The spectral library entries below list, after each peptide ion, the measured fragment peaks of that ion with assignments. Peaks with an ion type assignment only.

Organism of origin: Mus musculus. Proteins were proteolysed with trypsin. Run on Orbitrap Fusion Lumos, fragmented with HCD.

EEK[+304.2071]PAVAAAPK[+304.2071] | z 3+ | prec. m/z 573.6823
102.055(27) (a1), 115.087(46) (internal AA-CO), 141.102(130) (internal PA-CO), 143.082(36) (internal AA), 143.118(23) (internal AV-CO), 169.097(372) (internal PA),
171.113(42) (internal AV), 231.098(21) (a2), 240.135(33) (internal AAP), 241.082(30) (b2-H2O), 242.150(34) (internal AVA), 259.092(21) (b2),
268.166(195) (internal PAV), 274.690(214) (y2(2+)), 305.215(253) (intact tag), 311.172(29) (internal AAAP), 337.196(48) (b3-H2O(2+)), 339.203(86) (internal PAVA),
346.201(18) (b3(2+)), 385.722(40) (b4-H2O(2+)), 410.240(40) (internal PAVAA), 421.241(29) (b5-H2O(2+)), 430.247(36) (b5(2+)), 451.321(285) (y1),
479.781(28) (b6(2+)), 515.299(29) (b7(2+)), 530.364(26) (y2-H2O), 544.343(19) (internal EK[+304.2071]-H2O), 548.374(1000) (y2), 562.353(128) (internal EK[+304.2071]),
601.401(65) (y3-H2O), 619.411(138) (y3), 663.401(46) (a3), 673.385(203) (b3-H2O), 690.449(85) (y4), 691.396(256) (b3),
761.486(83) (y5), 841.476(70) (b5-H2O), 859.485(38) (b5), 958.554(21) (b6)
Chance of being right: 0.99

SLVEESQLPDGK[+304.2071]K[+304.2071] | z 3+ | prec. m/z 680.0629
101.071(28) (immonium Q), 173.129(357) (a2), 198.087(40) (internal SQ-H2O), 201.124(413) (b2), 216.098(108) (internal SQ), 217.082(40) (internal ES),
229.119(117) (internal VE), 241.083(45) (internal EE-H2O), 259.093(76) (internal EE), 282.182(35) (b3-H2O), 300.192(112) (b3), 305.215(68) (intact tag),
327.130(63) (internal ESQ-H2O), 328.114(47) (internal EES-H2O), 345.142(42) (internal ESQ), 346.124(29) (internal EES), 358.162(48) (internal VEE), 429.235(46) (b4),
451.321(137) (y1), 470.826(263) (y3(2+)), 528.339(67) (y4(2+)), 558.276(37) (b5), 576.866(1000) (y5(2+)), 633.408(172) (y6(2+)),
688.927(42) (y7-NH3(2+)), 697.433(32) (y7(2+)), 702.413(37) (internal PDGK[+304.2071]), 740.954(85) (y8(2+)), 741.456(95) (y8(2+)+i), 870.001(36) (y10(2+)),
1152.724(82) (y5)
Chance of being right: 0.99

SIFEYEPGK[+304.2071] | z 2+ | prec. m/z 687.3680
102.055(13) (immonium E), 120.081(184) (immonium F), 136.076(70) (immonium Y), 173.129(150) (a2), 201.124(146) (b2), 233.165(13) (internal IF-CO),
249.124(85) (internal FE-CO), 261.160(13) (internal IF), 265.119(50) (internal EY-CO), 275.103(37) (internal EY-H2O), 277.119(288) (internal FE), 293.114(87) (internal EY),
305.215(51) (intact tag), 330.183(28) (b3-H2O), 348.192(96) (b3), 440.183(73) (internal FEY), 449.240(22) (a4), 451.321(171) (y1),
459.225(31) (b4-H2O), 477.235(55) (b4), 508.342(129) (y2), 569.227(14) (internal FEYE), 587.386(13) (y3-H2O), 605.395(1000) (y3),
716.429(106) (y4-H2O), 734.439(86) (y4), 897.502(59) (y5), 1026.544(19) (y6)
Chance of being right: 0.99

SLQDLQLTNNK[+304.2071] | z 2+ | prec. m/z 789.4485
101.071(228) (immonium Q), 173.129(417) (a2), 198.087(85) (internal TN-H2O), 201.124(362) (b2), 215.138(43) (internal LT), 216.098(55) (internal TN),
229.118(72) (internal DL), 242.150(242) (internal LQ), 244.093(615) (internal QD), 305.215(189) (intact tag), 311.171(66) (b3-H2O), 312.155(60) (b3-NH3),
329.182(182) (b3), 357.177(431) (internal LQD), 426.198(213) (b4-H2O), 427.183(74) (b4-NH3), 444.209(416) (b4), 451.320(557) (y1),
470.261(69) (internal LQDL), 485.236(55) (internal QDLQ), 529.297(137) (a5), 539.282(125) (b5-H2O), 548.336(58) (y2-NH3), 557.292(156) (b5),
565.363(442) (y2), 662.378(80) (y3-NH3), 667.342(58) (b6-H2O), 679.405(520) (y3), 685.353(54) (b6), 762.441(57) (y4-H2O),
763.426(167) (y4-NH3), 780.454(1000) (y4), 875.525(73) (y5-H2O), 876.509(87) (y5-NH3), 893.538(653) (y5), 1003.585(61) (y6-H2O),
1004.572(156) (y6-NH3), 1021.601(246) (y6), 1134.680(56) (y7)
Chance of being right: 0.99

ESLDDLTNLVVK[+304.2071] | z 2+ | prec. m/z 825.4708
199.071(138) (b2-H2O), 201.124(102) (internal SL), 216.098(100) (internal TN), 217.081(57) (b2), 229.118(68) (internal LD), 305.214(102) (intact tag),
312.156(131) (b3-H2O), 327.201(62) (internal NLV), 329.181(61) (internal LTN), 330.167(57) (b3), 344.145(151) (internal LDD), 427.183(125) (b4-H2O),
431.177(82) (internal SLDD), 445.193(76) (b4), 451.320(863) (y1), 542.210(155) (b5-H2O), 550.389(1000) (y2), 560.221(90) (b5),
649.458(598) (y3), 762.542(181) (y4), 876.584(211) (y5), 977.633(198) (y6), 983.469(88) (b9-H2O)
Chance of being right: 0.99